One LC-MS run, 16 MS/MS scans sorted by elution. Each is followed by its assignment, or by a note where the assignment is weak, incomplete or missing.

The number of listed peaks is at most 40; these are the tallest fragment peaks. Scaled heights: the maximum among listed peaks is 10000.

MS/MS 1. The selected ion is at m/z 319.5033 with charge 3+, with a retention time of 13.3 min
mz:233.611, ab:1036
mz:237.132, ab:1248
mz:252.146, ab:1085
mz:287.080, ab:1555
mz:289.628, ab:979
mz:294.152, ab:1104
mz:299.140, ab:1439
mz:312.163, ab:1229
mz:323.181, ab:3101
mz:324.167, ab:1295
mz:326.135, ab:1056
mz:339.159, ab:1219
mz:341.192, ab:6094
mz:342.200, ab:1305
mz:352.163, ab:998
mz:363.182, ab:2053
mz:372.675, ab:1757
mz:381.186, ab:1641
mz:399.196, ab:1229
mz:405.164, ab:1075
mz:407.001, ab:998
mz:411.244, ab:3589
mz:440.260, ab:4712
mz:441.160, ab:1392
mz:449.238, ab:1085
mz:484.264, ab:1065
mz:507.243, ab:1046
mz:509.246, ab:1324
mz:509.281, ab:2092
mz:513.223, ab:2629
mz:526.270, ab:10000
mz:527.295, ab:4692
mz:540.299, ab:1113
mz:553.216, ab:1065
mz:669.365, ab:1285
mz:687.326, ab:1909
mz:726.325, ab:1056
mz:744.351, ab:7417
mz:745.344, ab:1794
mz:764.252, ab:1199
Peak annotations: y2 (341.192), y3 (440.260), y4 (527.295), y5 (687.326), y6 (744.351), y6²⁺ (372.675), y2-H2O (323.181), y2-NH3 (324.167), y4-H2O (509.281), y6-H2O (726.325), internal-SVH(cam) (381.186)
Best hit: IVGC(cam)SVH(cam)K (medium, 75%)

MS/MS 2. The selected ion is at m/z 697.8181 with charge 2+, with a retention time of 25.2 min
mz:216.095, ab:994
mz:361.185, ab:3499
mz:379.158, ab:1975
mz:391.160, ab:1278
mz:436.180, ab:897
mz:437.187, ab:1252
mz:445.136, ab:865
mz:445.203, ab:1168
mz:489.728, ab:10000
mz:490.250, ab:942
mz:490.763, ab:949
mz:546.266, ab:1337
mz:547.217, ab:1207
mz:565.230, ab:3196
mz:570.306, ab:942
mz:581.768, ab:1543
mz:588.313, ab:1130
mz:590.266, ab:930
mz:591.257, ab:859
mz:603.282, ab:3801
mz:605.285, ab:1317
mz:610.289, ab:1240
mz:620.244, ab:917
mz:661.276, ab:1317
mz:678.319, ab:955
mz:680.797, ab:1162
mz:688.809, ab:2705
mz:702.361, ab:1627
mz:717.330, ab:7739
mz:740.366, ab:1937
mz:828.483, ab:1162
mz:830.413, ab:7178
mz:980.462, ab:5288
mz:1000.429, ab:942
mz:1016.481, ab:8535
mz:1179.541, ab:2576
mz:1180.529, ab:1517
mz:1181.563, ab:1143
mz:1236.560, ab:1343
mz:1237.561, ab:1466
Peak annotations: y3 (361.185), y5 (546.266), y6 (603.282), y7 (717.330), y8 (830.413), y10 (1016.481), y11 (1179.541), y11²⁺ (590.266), y12 (1236.560), b2 (216.095), b3 (379.158), b4 (436.180), b5 (565.230), b6 (678.319), y11-NH3²⁺ (581.768), b5-H2O (547.217), parent-H2O²⁺ (688.809), y12 13C (1237.561)
Best hit: (cam)-TGYGELNGNAGER (fairly high, 85%)
Formula: C56H87N19O23; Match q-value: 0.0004; Protein match: FMR1-interacting protein NUFIP2 (NUFIP2, Q7Z417); Position in protein: 92-104; Taxon: Homo sapiens; Residues whose order the peaks leave open: N9-A10, G11-R13

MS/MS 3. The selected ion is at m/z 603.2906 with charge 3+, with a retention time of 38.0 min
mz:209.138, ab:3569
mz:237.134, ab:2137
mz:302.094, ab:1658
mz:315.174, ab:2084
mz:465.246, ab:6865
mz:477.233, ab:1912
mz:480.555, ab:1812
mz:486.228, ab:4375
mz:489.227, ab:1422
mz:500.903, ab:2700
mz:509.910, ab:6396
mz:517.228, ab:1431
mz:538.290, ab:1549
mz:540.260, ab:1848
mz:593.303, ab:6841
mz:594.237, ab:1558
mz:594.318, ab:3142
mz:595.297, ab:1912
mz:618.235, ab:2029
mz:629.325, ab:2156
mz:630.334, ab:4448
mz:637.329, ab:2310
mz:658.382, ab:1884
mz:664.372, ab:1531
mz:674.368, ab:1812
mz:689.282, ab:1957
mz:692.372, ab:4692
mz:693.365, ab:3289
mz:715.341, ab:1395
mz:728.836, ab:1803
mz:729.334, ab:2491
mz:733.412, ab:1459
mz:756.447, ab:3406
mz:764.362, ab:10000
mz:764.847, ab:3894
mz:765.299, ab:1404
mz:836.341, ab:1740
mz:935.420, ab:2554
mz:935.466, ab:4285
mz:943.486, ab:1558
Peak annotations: b2 (237.134), b4 (465.246), b5 (593.303), b6 (692.372), b13²⁺ (728.836), b14²⁺ (764.362), b6-H2O (674.368), a2 (209.138), b13²⁺ 13C (729.334)
Best hit: HVEVQVFGDHHGNAVY (medium, 80%)

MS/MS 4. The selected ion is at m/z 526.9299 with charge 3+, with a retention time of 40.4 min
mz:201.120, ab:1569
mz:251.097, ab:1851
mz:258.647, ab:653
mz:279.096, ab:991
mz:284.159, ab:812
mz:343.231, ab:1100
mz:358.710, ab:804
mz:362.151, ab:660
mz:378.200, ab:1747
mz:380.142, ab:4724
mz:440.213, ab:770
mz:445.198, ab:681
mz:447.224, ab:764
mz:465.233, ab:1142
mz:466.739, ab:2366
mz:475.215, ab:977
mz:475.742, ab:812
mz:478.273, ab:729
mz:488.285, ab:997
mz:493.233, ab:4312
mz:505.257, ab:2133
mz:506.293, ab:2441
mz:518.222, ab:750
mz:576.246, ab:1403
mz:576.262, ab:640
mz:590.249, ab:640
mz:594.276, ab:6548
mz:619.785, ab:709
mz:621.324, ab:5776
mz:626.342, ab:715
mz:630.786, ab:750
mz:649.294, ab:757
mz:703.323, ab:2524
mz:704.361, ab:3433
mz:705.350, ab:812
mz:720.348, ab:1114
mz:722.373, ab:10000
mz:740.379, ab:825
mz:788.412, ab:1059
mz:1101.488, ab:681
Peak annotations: y4 (505.257), y6 (720.348), b4 (478.273), b6 (788.412), y6-NH3 (703.323)
Best hit: (cam)-IIGHFYASQMAQR (very low, 35%)

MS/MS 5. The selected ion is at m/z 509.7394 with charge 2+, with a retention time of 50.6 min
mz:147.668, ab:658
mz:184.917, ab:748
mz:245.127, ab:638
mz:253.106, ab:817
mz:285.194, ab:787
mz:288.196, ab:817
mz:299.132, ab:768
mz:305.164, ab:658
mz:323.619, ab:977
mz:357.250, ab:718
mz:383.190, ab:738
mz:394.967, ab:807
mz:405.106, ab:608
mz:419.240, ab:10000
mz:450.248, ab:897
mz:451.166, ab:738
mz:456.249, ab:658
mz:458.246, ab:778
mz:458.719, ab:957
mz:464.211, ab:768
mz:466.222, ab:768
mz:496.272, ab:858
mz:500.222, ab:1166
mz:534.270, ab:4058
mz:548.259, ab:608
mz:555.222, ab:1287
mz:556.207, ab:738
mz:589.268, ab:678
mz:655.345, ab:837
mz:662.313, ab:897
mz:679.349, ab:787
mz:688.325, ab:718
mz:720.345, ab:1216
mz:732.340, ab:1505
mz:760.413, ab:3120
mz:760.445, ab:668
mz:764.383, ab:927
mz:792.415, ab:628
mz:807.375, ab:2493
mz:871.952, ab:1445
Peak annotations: y3 (419.240), y4 (534.270), y5 (720.345), y6 (807.375), b3 (299.132), y2-NH3 (305.164)
Best hit: (cam)-GPSWDPFR (medium, 70%)

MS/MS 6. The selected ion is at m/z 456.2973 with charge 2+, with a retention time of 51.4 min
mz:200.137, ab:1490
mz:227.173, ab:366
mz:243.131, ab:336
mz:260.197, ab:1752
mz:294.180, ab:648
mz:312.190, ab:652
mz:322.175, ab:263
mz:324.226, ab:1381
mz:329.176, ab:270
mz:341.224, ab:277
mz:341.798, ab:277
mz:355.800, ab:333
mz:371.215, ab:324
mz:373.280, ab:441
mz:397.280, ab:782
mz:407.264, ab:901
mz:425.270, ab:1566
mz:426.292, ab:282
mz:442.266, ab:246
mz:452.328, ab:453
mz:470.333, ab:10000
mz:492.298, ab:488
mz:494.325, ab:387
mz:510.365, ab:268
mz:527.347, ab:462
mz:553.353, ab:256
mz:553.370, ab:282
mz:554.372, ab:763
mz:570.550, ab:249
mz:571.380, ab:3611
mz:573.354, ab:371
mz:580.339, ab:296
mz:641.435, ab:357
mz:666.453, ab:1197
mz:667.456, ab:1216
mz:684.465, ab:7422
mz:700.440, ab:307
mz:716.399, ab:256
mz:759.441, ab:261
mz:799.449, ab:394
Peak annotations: y2 (260.197), y3 (373.280), y4 (470.333), y5 (571.380), y6 (684.465), b4 (442.266), y5-H2O (553.370), y6-H2O (666.453), a2 (200.137), internal-LL (227.173), internal-LTP-H2O (294.180), internal-LTP (312.190), internal-PII (324.226)
Best hit: (cam)-GLLTPIIK (medium, 70%)

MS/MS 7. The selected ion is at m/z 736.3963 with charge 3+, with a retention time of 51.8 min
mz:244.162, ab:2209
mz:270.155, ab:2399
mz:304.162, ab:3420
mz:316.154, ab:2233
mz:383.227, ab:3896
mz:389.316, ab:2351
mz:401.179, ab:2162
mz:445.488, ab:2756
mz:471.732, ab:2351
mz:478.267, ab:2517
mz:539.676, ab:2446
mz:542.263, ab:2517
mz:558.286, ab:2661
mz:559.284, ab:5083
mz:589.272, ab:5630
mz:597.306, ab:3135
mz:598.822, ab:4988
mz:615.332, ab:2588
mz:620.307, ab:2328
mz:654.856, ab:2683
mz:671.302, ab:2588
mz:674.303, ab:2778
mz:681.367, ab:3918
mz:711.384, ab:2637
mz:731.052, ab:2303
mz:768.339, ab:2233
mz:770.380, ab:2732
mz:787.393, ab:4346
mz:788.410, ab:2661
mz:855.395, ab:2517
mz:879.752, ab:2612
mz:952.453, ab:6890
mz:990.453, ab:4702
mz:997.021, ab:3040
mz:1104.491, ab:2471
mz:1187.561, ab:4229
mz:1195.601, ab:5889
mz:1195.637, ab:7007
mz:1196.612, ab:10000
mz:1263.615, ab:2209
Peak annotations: y2 (244.162), y11 (1195.601), y12²⁺ (654.856), y13²⁺ (711.384), y19²⁺ (997.021), b4-H2O (383.227)
Best hit: TLVSQGAEIIPSGTEHPVFPK (fairly high, 85%)
Formula: C100H159N25O31; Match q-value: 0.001; Protein match: FMR1-interacting protein NUFIP2 (NUFIP2, Q7Z417); Position in protein: 543-563; Taxon: Homo sapiens; Residues whose order the peaks leave open: T1-L2, V3-E8, P11-F19, P20-K21

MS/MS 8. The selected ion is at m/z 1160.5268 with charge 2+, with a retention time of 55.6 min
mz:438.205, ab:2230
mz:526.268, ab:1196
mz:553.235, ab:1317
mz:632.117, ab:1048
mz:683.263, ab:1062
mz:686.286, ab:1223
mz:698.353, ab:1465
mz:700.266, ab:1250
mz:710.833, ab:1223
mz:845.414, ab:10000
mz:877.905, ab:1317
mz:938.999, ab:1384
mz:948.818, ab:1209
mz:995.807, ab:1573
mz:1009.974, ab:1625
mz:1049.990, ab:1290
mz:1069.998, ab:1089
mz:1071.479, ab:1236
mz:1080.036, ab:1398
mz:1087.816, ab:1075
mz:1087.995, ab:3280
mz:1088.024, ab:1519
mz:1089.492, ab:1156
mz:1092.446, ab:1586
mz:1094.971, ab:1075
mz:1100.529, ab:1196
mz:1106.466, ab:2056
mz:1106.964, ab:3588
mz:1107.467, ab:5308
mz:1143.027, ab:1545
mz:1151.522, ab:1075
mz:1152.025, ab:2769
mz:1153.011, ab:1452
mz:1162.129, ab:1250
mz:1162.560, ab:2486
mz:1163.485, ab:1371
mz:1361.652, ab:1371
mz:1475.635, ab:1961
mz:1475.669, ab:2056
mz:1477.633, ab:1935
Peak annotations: y3 (438.205), y4 (553.235), y9 (1106.466), y10 (1163.485), y14 (1475.635), b6 (526.268), b8 (698.353), b9 (845.414), b12 (1100.529), b15 (1361.652), y5-NH3 (683.263), parent-H2O²⁺ (1151.522), parent-NH3²⁺ (1152.025)
Best hit: KPGAGDTAFPGTGGFSATFDYQQ (fairly high, 90%)
Formula: C104H146N26O35; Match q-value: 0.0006; Protein match: RNA-binding protein 14 (RBM14, Q96PK6); Position in protein: 167-189; Taxon: Homo sapiens; Residues whose order the peaks leave open: K1-D6, T7-A8, P10-T12, S16-F19, Y21-Q23

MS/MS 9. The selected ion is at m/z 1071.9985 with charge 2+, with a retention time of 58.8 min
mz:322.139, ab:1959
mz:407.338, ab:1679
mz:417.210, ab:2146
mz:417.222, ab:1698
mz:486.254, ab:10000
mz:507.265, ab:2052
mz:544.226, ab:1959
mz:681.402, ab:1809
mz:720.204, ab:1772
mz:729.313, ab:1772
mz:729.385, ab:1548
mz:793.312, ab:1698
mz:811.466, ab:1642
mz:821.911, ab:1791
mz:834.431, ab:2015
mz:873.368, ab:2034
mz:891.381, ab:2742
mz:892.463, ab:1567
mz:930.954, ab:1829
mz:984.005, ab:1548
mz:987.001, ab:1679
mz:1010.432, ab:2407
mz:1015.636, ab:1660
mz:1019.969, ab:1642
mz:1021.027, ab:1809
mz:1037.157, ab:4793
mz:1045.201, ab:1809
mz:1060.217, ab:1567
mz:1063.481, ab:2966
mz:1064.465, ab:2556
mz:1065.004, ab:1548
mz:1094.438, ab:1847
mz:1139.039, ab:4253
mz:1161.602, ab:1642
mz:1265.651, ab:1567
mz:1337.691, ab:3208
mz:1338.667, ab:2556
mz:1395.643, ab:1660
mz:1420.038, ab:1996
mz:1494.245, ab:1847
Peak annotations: y4 (507.265), b4 (544.226), b7-NH3 (873.368), parent-NH3²⁺ (1063.481)
Best hit: (cam)-DKNEQAFEEVFQNANFR (very low, 10%) / GHRGERGPQGPPGPPGDDGM(ox)R (very low, 5%) / D(cam)KNEQAFEEVFQNANFR (very low, 5%) / DKNE(cam)QAFEEVFQNANFR (very low, 5%)

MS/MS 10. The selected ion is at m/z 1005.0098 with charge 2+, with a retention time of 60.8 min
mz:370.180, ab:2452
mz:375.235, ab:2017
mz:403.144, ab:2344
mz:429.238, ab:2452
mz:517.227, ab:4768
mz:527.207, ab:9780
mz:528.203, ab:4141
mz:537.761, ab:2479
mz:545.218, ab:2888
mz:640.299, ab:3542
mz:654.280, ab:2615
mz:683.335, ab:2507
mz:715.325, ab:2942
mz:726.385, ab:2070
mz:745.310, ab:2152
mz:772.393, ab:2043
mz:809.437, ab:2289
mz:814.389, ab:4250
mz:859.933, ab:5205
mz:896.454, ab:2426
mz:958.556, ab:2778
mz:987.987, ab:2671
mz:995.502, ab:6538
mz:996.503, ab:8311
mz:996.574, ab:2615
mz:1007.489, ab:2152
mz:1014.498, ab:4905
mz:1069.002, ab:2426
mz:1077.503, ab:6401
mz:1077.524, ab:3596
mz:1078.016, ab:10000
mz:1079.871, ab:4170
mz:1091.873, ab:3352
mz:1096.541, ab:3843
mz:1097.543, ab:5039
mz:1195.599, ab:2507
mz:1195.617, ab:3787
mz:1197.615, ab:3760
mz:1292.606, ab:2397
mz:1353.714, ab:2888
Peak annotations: y8 (995.502), y9 (1096.541), y10 (1195.617), b5 (545.218), b7 (715.325), b8 (814.389), b10 (1014.498), b5-H2O (527.207), b6-H2O (640.299), a5 (517.227), parent-NH3²⁺ (996.503), y9 13C (1097.543)
Best hit: (cam)-LDDGSIGVVTPYADQVFR (very low, 35%)

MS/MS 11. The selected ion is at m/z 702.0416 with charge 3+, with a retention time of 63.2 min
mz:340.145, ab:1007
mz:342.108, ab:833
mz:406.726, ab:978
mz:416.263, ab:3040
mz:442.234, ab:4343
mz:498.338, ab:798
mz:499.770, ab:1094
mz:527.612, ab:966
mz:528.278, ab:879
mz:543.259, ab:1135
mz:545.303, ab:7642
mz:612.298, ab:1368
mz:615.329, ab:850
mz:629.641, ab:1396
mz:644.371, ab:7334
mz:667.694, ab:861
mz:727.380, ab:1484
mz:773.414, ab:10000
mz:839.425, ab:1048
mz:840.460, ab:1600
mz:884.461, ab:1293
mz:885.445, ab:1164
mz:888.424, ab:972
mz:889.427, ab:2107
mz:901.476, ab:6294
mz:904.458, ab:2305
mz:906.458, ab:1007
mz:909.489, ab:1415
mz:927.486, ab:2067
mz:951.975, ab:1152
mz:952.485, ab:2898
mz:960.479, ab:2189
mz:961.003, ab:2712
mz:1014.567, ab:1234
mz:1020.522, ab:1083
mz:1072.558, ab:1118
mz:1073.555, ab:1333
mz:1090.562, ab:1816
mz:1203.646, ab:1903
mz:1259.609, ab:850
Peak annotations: y3 (416.263), y4 (545.303), y5 (644.371), y6 (773.414), y7 (901.476), y8 (1014.567), y13²⁺ (839.425), y15²⁺ (960.479), b6 (727.380), b7 (840.460), b8 (927.486), b9 (1090.562), b10 (1203.646), y4-NH3 (528.278), y7-NH3 (884.461), y7-H2O²⁺ (442.234), y15-NH3²⁺ (951.975), b8-H2O (909.489), b9-H2O (1072.558), internal-LEYH (543.259), b9-H2O 13C (1073.555)
Best hit: ALLEYHLSYLQEVEQLR (high, 99%)
Formula: C96H150N24O29; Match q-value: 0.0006; Protein match: RNA-binding protein FXR2 (FXR2, P51116); Position in protein: 359-375; Taxon: Homo sapiens; Residues whose order the peaks leave open: A1-L2, L3-E4, Y5-H6, Q15-R17

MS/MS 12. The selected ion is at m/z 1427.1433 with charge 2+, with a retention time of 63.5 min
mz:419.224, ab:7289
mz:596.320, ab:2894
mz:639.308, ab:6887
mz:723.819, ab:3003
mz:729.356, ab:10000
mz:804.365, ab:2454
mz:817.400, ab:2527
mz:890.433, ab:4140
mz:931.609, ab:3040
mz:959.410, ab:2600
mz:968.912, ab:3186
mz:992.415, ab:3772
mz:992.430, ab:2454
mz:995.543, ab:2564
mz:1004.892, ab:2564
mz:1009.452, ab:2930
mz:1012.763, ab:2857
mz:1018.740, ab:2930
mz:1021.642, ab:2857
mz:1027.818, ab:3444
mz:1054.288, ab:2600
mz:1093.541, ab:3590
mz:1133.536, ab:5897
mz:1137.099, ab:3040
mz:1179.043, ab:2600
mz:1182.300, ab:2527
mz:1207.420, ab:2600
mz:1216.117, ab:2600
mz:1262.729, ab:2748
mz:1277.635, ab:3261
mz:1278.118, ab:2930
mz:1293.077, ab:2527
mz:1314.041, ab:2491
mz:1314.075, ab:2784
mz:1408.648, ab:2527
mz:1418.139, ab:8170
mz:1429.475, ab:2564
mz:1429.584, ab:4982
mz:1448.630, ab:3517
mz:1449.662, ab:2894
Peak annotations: y5 (419.224), y7 (639.308), y14 (1448.630), b6 (729.356), b5-H2O (596.320), parent-H2O²⁺ (1418.139)
Best hit: (cam)-IGWSLDSC(cam)STQLGEEPFSYGYGGTGK (very low, 35%)

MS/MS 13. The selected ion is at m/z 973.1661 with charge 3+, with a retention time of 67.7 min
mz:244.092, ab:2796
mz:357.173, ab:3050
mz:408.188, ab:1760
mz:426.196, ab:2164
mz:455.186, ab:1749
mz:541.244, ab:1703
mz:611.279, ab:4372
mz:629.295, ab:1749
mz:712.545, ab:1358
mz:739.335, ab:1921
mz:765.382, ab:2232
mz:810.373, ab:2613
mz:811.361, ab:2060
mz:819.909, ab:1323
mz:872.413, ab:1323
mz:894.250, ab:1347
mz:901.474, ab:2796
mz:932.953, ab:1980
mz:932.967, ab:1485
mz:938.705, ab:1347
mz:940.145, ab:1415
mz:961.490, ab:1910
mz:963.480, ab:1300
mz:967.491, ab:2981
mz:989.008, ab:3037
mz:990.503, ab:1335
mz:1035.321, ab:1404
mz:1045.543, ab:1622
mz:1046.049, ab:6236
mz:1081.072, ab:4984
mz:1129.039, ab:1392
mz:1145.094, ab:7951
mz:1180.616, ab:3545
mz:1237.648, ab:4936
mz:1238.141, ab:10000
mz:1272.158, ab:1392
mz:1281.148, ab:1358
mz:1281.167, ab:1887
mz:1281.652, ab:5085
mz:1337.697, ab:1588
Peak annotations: y7 (901.474), y15²⁺ (989.008), y16²⁺ (1045.543), y17²⁺ (1081.072), y18²⁺ (1145.094), y19²⁺ (1180.616), y20²⁺ (1237.648), y21²⁺ (1281.148), y22²⁺ (1337.697), b2 (244.092), b3 (357.173), b6 (629.295), y21-H2O²⁺ (1272.158), b4-H2O (426.196), b6-H2O (611.279), b7-H2O (739.335), b8-H2O (810.373), b8-NH3 (811.361), b19-NH3²⁺ (1129.039), parent-NH3³⁺ (967.491), y20²⁺ 13C (1238.141)
Best hit: ENISNAQALLEYH(cam)LSYLQEVEQLR (very low, 30%) / ENISNAQALLE(cam)YHLSYLQEVEQLR (very low, 5%)
These differ only in where the modification sits.

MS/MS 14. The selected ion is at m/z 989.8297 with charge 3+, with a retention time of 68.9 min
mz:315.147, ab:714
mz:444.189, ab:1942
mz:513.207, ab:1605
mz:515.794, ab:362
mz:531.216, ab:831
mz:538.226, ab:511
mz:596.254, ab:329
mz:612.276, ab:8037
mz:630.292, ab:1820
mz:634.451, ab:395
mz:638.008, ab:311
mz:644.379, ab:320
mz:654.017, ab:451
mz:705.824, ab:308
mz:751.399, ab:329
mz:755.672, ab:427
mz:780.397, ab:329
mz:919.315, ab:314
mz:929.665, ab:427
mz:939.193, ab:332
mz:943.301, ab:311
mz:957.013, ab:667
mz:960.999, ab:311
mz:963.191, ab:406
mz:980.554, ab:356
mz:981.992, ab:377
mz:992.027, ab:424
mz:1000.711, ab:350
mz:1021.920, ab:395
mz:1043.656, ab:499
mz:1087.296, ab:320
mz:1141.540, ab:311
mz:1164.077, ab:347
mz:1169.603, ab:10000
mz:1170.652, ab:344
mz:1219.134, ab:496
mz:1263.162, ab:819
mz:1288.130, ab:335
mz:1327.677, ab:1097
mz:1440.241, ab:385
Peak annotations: y18²⁺ (992.027), y21²⁺ (1169.603), y22²⁺ (1219.134), b2 (315.147), b3 (444.189), b4 (531.216), b5 (630.292), b4-H2O (513.207), b5-H2O (612.276)
Best hit: (cam)-WAESVPEEAPGFSNTSLIILHQLEDK (low, 40%)

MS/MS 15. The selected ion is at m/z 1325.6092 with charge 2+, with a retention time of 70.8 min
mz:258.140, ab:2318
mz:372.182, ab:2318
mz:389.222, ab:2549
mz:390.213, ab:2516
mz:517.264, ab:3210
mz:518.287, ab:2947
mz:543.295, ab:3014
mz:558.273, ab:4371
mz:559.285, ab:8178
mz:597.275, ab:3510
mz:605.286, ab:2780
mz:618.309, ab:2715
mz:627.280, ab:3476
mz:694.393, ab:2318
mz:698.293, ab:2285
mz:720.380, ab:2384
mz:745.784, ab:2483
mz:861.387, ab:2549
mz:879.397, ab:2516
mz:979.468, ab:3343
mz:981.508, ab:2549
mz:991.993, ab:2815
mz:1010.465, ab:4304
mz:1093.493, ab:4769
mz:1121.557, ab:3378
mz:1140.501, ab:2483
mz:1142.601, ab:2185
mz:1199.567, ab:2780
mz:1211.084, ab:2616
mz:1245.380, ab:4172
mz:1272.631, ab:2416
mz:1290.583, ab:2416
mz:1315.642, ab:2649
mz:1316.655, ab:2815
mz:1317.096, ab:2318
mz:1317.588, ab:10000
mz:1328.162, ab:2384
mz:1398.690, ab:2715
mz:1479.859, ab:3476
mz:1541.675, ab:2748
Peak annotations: y3 (389.222), y4 (517.264), y5 (618.309), b2 (258.140), b3 (372.182), b4 (558.273), b7 (879.397), b9 (1093.493), b5-H2O (627.280), b7-H2O (861.387), b11-H2O (1290.583), parent-NH3²⁺ (1317.096)
Best hit: (cam)-SLNWSSFVDNTFAEEFTTQNQK (very low, 35%)

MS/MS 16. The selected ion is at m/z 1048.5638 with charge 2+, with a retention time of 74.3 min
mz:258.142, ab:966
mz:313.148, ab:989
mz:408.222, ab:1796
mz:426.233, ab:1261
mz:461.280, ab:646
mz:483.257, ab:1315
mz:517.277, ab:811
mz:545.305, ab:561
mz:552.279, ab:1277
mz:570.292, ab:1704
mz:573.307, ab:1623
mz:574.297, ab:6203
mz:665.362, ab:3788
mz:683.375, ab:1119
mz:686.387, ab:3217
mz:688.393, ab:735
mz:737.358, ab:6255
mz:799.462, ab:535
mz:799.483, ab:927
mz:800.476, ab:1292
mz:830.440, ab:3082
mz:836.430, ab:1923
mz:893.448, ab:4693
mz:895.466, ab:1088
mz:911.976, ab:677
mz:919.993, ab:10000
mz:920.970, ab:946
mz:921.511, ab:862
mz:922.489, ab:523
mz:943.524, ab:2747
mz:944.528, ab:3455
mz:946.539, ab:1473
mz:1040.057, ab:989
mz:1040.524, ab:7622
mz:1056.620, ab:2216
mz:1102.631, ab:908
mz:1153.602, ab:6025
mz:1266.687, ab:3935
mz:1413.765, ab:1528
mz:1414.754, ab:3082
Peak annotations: y4 (517.277), y5 (574.297), y6 (737.358), y7 (836.430), y8 (893.448), y9 (1040.524), y10 (1153.602), y11 (1266.687), y12 (1413.765), y16²⁺ (919.993), b2 (258.142), b4 (483.257), b5 (570.292), b6 (683.375), b7 (830.440), b8 (943.524), b9 (1056.620), b5-H2O (552.279), b6-H2O (665.362), parent-NH3²⁺ (1040.057), internal-PQSL (426.233), internal-SLFI (461.280), internal-PQSLF (573.307), internal-PQSLFI (686.387)
Best hit: (cam)-VTPQSLFILFGVYGDVQR (medium, 75%)

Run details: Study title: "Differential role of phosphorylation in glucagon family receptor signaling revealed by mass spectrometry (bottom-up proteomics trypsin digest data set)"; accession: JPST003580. The origin of the sample is Homo sapiens. Conditions of this sample: strain: FreeStyle 293-F; material: cells; treatment: biotinylated GCGR antagonist; dose: 1 µM; time: 10 min. The protein sample was treated with trypsin for digestion.